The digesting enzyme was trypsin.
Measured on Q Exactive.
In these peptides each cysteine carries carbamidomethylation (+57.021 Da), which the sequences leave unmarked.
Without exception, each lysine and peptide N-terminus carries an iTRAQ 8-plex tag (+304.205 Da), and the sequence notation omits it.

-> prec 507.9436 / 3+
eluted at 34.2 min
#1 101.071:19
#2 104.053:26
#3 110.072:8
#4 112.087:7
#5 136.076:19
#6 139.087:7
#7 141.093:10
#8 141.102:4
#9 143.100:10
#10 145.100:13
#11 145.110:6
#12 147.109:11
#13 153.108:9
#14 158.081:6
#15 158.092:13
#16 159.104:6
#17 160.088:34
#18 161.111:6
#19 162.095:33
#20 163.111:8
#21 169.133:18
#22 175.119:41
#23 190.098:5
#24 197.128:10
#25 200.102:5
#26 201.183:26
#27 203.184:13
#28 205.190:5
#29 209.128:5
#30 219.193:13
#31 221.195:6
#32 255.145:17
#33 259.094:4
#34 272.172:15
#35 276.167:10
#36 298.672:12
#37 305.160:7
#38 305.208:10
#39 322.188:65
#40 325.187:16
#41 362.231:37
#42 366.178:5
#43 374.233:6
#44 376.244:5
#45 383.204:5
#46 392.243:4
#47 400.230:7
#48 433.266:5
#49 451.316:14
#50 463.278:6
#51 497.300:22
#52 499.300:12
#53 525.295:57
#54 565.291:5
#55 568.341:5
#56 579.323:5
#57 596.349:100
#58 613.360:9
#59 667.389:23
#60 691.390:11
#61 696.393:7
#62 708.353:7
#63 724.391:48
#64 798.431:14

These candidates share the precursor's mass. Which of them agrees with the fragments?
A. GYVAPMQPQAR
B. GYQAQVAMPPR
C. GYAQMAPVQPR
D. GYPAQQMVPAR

Chosen: C (GYAQMAPVQPR).

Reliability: 99%
Fragment matches:
- 175.119: y1
- 272.172: y2
- 400.230: y3
- 499.300: y4
- 596.349: y5
- 667.389: y6
- 798.431: y7
- 362.231: b1
- 525.295: b2
- 724.391: b4
- 158.092: y1-NH3
- 255.145: y2-NH3
- 383.204: y3-NH3
- 579.323: y5-NH3
- 497.300: a2
- 568.341: a3
- 169.133: internal PV-CO
- 197.128: internal PV
- 200.102: internal AQ
- 325.187: internal PVQ
- 101.071: imm. Q
- 104.053: imm. M
- 112.087: imm. R-NH3
- 136.076: imm. Y